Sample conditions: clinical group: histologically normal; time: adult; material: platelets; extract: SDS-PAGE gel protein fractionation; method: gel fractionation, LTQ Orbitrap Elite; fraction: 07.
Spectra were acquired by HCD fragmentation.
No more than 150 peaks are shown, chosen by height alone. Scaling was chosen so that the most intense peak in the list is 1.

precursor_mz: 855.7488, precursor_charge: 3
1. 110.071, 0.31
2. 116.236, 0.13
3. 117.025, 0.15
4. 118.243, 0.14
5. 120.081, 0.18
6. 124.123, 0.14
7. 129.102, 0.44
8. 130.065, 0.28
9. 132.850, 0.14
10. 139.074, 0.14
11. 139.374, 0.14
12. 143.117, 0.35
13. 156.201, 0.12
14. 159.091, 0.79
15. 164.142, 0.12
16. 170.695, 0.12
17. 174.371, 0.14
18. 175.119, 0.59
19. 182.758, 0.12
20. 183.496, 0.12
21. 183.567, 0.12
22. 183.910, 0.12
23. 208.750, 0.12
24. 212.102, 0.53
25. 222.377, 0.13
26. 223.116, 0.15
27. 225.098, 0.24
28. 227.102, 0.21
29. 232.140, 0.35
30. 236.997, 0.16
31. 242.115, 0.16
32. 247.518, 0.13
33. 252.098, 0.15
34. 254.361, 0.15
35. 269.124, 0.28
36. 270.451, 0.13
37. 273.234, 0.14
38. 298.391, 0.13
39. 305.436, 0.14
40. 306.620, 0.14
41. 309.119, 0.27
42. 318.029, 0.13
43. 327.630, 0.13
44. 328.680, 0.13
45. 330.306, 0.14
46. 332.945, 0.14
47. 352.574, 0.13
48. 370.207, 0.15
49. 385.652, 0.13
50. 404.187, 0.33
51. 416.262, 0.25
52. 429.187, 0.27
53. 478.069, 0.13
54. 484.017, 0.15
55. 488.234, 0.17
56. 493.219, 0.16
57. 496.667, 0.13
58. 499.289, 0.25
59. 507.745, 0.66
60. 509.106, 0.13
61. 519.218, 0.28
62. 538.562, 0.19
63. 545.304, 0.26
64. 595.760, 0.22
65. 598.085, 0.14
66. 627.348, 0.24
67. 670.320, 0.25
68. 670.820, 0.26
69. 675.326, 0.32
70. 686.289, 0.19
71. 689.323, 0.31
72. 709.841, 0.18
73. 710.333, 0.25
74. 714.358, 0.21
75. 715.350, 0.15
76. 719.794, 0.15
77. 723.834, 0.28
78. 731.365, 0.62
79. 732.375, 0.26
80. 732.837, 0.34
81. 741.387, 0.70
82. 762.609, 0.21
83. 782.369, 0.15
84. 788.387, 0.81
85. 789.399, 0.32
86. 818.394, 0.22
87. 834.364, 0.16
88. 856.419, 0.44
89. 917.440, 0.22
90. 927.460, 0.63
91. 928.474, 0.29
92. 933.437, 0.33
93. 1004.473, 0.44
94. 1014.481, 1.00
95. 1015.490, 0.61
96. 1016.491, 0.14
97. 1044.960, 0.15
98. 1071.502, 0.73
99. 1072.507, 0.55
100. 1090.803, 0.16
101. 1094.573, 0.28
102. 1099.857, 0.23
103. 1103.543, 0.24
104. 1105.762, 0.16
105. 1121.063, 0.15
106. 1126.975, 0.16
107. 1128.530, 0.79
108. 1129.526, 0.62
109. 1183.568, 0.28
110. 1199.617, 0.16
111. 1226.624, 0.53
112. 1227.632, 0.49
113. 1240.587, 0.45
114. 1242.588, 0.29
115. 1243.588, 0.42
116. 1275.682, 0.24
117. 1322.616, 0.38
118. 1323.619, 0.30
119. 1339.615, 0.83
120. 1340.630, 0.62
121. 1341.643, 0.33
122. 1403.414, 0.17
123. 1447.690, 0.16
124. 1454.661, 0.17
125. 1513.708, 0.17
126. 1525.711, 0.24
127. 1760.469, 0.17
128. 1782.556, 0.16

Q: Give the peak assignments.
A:
159.091 imm(W)
212.102 int(GGP)
232.140 y(2)
269.124 int(PNG)
429.187 int(QNW)
499.289 b(5)
507.745 y(9) 2+
627.348 b(6)
670.320 y(13) 2+
670.820 y(13) 2+ iso1
731.365 y(6)
732.375 y(6) iso1
741.387 b(7)
788.387 y(7)
917.440 y(8)
927.460 b(8)
1014.481 y(9)
1015.490 y(9) iso1
1016.491 y(9) iso2
1071.502 y(10)
1072.507 y(10) iso1
1094.573 b(10)-NH3
1128.530 y(11)
1129.526 y(11) iso1
1226.624 b(11)
1227.632 b(11) iso1
1242.588 y(12)
1243.588 y(12) iso1
1322.616 y(13)-NH3
1323.619 y(13)-NH3 iso1
1339.615 y(13)
1340.630 y(13) iso1
1341.643 y(13) iso2
1454.661 y(14)
1525.711 y(15)

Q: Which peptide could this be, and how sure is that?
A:
#1 KIDAAQNWLADPNGGPEGEEQIRG (prob. 0.99)

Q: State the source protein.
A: Vinculin (VCL, P18206), residues 387 to 410.